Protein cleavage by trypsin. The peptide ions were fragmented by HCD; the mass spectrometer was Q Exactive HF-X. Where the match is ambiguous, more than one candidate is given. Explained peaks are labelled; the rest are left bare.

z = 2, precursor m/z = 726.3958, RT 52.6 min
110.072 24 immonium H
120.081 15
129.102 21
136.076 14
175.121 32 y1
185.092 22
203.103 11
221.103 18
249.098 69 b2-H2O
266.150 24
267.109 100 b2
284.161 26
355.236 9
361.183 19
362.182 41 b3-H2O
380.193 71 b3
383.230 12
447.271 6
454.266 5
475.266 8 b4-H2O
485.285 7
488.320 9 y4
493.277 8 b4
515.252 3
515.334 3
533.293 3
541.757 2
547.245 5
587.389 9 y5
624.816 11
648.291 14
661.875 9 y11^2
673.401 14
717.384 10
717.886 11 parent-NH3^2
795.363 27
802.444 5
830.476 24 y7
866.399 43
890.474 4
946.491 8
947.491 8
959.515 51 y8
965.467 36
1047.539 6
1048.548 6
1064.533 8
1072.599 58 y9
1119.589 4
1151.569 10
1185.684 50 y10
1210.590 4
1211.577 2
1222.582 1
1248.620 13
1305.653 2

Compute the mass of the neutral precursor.
1450.777 Da [(m/z − 1.00728) × 2].

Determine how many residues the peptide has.
It has 12 residues.

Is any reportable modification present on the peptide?
The answer is no.

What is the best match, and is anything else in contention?
EHLIENEVSILR [0.99]
Apparently also in the isolation window: TTPSVVAFTADGER, charge 2, m/z 725.86; its peaks: 203.103 [b2], 361.183 [y3], 547.245 [y5], 648.291 [y6], 795.363 [y7], 866.399 [y8], 965.467 [y9], 1064.533 [y10], 1151.569 [y11], 1248.620 [y12]